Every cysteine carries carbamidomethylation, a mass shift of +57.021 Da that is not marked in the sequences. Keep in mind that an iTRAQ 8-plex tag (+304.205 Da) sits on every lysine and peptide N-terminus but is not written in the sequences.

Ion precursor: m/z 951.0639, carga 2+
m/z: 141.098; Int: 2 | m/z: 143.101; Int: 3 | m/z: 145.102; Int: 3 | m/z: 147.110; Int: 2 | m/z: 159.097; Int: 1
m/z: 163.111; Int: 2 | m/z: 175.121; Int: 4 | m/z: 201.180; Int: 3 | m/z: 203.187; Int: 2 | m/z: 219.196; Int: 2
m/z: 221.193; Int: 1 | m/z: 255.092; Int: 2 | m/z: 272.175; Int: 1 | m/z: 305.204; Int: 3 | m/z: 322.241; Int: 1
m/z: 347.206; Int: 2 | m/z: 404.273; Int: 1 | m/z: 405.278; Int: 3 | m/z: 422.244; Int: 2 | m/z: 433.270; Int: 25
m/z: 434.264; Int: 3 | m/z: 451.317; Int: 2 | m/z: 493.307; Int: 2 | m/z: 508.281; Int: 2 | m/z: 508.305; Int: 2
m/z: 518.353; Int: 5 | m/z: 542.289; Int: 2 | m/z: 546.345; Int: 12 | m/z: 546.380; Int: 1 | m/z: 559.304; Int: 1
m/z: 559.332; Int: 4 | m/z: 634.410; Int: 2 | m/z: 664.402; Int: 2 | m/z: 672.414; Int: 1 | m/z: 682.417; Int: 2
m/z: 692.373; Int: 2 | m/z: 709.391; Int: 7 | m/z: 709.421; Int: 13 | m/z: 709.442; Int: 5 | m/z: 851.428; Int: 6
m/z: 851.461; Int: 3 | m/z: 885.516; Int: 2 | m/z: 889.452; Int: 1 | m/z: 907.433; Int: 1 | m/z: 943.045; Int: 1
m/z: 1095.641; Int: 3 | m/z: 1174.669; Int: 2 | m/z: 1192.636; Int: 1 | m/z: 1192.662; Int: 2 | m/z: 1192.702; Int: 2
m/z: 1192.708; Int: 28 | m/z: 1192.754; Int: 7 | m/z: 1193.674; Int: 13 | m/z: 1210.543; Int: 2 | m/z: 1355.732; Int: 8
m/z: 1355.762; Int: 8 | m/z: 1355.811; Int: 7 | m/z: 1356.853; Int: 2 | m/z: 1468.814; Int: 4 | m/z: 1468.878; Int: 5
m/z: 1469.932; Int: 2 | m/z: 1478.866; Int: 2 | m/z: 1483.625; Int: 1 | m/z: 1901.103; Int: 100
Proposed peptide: QIYPPINVLPSLSR
Assignment confidence: 0.99
Mods: only the fixed ones
Chemical formula: C81[13C]7H145N22[15N]O23
Monoisotopic mass: 1900.1089 Da
Matched intensity: 53%
Bond coverage: 7 of 13
Order not shown by the fragments: P5-I6, N7-V8, L9-S13
Labelled peaks:
m/z: 141.098; Int: 2 = ? | m/z: 143.101; Int: 3 = ? | m/z: 145.102; Int: 3 = ? | m/z: 147.110; Int: 2 = ? | m/z: 159.097; Int: 1 = ?
m/z: 163.111; Int: 2 = ? | m/z: 175.121; Int: 4 = y1 | m/z: 201.180; Int: 3 = ? | m/z: 203.187; Int: 2 = ? | m/z: 219.196; Int: 2 = ?
m/z: 221.193; Int: 1 = ? | m/z: 255.092; Int: 2 = ? | m/z: 272.175; Int: 1 = ? | m/z: 305.204; Int: 3 = ? | m/z: 322.241; Int: 1 = ?
m/z: 347.206; Int: 2 = ? | m/z: 404.273; Int: 1 = ? | m/z: 405.278; Int: 3 = a1 | m/z: 422.244; Int: 2 = ? | m/z: 433.270; Int: 25 = b1
m/z: 434.264; Int: 3 = y8-H2O++ | m/z: 451.317; Int: 2 = ? | m/z: 493.307; Int: 2 = ? | m/z: 508.281; Int: 2 = ? | m/z: 508.305; Int: 2 = ?
m/z: 518.353; Int: 5 = a2 | m/z: 542.289; Int: 2 = y5-NH3 | m/z: 546.345; Int: 12 = b2 | m/z: 546.380; Int: 1 = ? | m/z: 559.304; Int: 1 = ?
m/z: 559.332; Int: 4 = ? | m/z: 634.410; Int: 2 = ? | m/z: 664.402; Int: 2 = ? | m/z: 672.414; Int: 1 = y6 | m/z: 682.417; Int: 2 = ?
m/z: 692.373; Int: 2 = ? | m/z: 709.391; Int: 7 = ? | m/z: 709.421; Int: 13 = b3 | m/z: 709.442; Int: 5 = ? | m/z: 851.428; Int: 6 = ?
m/z: 851.461; Int: 3 = ? | m/z: 885.516; Int: 2 = y8 | m/z: 889.452; Int: 1 = ? | m/z: 907.433; Int: 1 = ? | m/z: 943.045; Int: 1 = ?
m/z: 1095.641; Int: 3 = y10 | m/z: 1174.669; Int: 2 = ? | m/z: 1192.636; Int: 1 = ? | m/z: 1192.662; Int: 2 = ? | m/z: 1192.702; Int: 2 = y11
m/z: 1192.708; Int: 28 = ? | m/z: 1192.754; Int: 7 = ? | m/z: 1193.674; Int: 13 = ? | m/z: 1210.543; Int: 2 = ? | m/z: 1355.732; Int: 8 = ?
m/z: 1355.762; Int: 8 = y12 | m/z: 1355.811; Int: 7 = ? | m/z: 1356.853; Int: 2 = ? | m/z: 1468.814; Int: 4 = ? | m/z: 1468.878; Int: 5 = y13
m/z: 1469.932; Int: 2 = ? | m/z: 1478.866; Int: 2 = ? | m/z: 1483.625; Int: 1 = ? | m/z: 1901.103; Int: 100 = prec

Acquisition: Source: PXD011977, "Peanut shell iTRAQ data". Sample: Arachis hypogaea. Sample details: run type: fraction series; material: shell; extract: high-pH reversed-phase peptide fraction; itraq channels: mixed treatment conditions. Protease for the digest: trypsin. The data come from TripleTOF 5600.